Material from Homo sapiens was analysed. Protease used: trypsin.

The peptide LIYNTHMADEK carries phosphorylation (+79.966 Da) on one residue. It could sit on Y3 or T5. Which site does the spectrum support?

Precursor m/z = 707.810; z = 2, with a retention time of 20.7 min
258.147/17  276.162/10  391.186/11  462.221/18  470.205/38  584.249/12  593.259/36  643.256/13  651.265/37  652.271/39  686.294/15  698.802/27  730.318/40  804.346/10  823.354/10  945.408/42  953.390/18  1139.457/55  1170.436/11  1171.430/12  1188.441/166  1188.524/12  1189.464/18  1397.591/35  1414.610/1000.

The site is Y3, that is, LIY[Phospho]NTHMADEK. Looking at b3 at 470.205, b4 at 584.249 and y8 at 945.408, the match is with Y3, not with T5.

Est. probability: 0.99
Explained peaks:
y2-H2O 258.147
y3 391.186
y4 462.221
b3 470.205
b4 584.249
y5 593.259
y10 2+ 651.265
precursor-H2O 2+ 698.802
y6 730.318
b6-H2O 804.346
y8 945.408
b7 953.390
b9 1139.457
y9-H2O 1170.436
y9-H2O iso1 1171.430
y9 1188.441
precursor 1414.610